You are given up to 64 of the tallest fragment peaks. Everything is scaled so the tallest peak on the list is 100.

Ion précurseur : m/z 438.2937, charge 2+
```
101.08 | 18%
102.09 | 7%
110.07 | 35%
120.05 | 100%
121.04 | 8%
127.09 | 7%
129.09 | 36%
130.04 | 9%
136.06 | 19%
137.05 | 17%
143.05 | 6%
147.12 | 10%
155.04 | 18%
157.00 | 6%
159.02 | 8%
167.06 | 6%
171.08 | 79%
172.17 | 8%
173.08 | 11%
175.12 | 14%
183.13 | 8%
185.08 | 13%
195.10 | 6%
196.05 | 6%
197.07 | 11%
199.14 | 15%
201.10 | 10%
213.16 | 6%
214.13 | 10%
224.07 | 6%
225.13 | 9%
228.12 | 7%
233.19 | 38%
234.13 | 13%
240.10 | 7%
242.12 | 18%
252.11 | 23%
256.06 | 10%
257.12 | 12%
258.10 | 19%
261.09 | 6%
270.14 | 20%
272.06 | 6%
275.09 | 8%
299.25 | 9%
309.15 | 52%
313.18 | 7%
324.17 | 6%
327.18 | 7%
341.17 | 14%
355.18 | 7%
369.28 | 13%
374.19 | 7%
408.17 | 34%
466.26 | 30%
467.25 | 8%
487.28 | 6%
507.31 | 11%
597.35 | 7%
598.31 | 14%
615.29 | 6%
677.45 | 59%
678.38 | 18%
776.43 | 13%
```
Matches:
- VVGLVVGPK[Label:13C(6)15N(2)] (secure)
Chemical formula: C35[13C]6H74N8[15N]2O10; Calculated monoisotopic mass: 874.5731 Da; Backbone bonds with an ion: 8 of 8; Order not fixed by the main ion series: none
Assignments:
- y1, 155.04
- a2, 171.08
- b2, 199.14
- a3, 228.12
- y2, 252.11
- b3, 256.06
- y3, 309.15
- a4, 341.17
- b4, 369.28
- y4, 408.17
- y5, 507.31
- y7, 677.45
- y7 isotope, 678.38
- y8, 776.43

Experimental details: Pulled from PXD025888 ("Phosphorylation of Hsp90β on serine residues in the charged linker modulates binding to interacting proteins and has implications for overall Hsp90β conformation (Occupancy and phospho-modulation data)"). This sample is of Homo sapiens origin. Instrument: Orbitrap Fusion. The fragment scans are low resolution (about ±0.5 m/z).